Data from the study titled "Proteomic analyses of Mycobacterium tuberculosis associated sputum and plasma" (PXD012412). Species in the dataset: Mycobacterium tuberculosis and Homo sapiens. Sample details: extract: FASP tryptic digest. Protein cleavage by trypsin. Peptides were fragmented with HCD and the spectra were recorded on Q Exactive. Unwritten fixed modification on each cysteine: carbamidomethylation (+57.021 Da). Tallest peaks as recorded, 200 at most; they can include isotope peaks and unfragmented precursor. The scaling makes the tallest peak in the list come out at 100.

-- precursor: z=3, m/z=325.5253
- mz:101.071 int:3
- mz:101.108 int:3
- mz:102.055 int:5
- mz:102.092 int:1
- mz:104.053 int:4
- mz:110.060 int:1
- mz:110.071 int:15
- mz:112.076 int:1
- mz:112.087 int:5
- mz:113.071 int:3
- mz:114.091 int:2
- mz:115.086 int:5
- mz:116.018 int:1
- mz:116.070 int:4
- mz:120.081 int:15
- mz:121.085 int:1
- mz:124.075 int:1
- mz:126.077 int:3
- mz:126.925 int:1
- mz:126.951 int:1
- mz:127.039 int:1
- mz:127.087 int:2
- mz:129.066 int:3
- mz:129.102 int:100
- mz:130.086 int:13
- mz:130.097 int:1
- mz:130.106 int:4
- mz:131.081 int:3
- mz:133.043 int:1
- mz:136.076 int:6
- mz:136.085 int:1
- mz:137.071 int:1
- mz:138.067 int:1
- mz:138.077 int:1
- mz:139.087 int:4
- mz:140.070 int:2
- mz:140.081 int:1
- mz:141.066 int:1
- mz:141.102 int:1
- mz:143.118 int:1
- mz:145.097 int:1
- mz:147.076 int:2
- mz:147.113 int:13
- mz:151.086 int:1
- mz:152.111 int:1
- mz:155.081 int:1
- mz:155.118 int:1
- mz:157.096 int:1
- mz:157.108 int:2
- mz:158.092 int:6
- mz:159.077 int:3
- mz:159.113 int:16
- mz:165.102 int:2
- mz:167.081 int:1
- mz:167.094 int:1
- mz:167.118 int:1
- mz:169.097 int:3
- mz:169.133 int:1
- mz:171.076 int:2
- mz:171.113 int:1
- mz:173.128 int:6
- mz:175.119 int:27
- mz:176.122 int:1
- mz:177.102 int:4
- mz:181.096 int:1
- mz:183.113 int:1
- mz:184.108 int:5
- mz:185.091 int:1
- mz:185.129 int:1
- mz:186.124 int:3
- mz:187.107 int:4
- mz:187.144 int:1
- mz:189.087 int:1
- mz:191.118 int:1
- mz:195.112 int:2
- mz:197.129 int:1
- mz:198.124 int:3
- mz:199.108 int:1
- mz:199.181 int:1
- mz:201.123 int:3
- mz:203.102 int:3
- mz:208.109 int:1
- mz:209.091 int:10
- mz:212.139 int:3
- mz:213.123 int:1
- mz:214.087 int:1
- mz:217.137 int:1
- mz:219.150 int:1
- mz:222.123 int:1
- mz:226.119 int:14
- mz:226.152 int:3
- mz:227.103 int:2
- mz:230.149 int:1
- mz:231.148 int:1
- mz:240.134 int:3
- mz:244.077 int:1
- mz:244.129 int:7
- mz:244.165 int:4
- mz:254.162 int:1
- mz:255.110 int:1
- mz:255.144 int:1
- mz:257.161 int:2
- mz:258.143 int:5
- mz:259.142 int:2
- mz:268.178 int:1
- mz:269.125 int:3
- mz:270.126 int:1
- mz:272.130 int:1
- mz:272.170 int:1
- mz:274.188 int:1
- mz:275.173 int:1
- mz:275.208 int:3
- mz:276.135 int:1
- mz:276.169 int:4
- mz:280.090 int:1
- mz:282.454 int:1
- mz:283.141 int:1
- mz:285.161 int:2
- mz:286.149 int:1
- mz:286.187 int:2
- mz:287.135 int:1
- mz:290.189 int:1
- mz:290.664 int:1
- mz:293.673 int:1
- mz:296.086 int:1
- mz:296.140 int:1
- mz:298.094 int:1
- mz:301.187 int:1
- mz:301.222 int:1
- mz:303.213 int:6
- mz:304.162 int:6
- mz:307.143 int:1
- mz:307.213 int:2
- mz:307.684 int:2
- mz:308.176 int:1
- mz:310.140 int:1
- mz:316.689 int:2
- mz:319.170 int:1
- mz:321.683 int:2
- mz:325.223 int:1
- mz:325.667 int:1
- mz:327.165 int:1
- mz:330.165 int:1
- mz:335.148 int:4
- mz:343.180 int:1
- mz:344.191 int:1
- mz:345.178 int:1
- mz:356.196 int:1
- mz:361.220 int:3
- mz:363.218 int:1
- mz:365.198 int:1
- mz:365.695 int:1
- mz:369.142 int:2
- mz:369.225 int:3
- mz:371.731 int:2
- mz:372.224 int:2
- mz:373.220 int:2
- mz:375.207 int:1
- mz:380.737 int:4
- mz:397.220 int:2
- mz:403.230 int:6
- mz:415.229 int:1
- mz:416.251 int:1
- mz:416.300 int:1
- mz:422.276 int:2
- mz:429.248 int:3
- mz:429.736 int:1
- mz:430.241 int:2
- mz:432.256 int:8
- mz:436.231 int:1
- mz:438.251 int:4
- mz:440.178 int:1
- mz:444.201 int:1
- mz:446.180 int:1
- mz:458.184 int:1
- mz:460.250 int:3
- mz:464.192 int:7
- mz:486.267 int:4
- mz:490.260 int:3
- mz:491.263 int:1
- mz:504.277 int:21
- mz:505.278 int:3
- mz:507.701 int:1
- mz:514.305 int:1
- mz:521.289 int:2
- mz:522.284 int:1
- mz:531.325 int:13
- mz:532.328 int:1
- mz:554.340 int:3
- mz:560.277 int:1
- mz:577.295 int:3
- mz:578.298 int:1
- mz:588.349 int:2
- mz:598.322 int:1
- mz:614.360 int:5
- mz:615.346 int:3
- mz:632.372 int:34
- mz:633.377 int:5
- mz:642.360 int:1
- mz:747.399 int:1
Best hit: VDKTVERK
Confidence: 99%
PTMs: none; Formula: C41H75N13O14; Theoretical neutral mass: 973.5556 Da; Precursor mass error: -1.6 ppm; Matched intensity: 40%; Species: Homo sapiens; Measured neutral mass: 973.554 Da; Order not fixed by the main ion series: none
Ions assigned: [(129.10, "y1-H2O"), (632.37, "y5"), (147.11, "y1"), (130.09, "y1-NH3"), (531.33, "y4"), (432.26, "y3"), (303.21, "y2"), (633.38, "y5 iso1"), (102.06, "E immonium"), (112.09, "R-NH3 immonium"), (614.36, "y5-H2O"), (438.25, "y7++"), (187.11, "a2"), (380.74, "y6++"), (130.11, "y1-H2O iso1"), (486.27, "internal TVER"), (615.35, "y5-NH3"), (101.11, "K immonium"), (429.25, "y7-H2O++"), (286.19, "y2-NH3"), (316.69, "y5++"), (372.22, "y6-NH3++"), (307.68, "y5-H2O++"), (257.16, "y4-H2O++"), (371.73, "y6-H2O++"), (345.18, "internal DKT"), (532.33, "y4 iso1"), (415.23, "y3-NH3"), (327.17, "internal DKT-H2O"), (308.18, "y5-NH3++"), (330.17, "internal TVE"), (152.11, "y2++"), (429.74, "y7-NH3++"), (254.16, "y6+++")]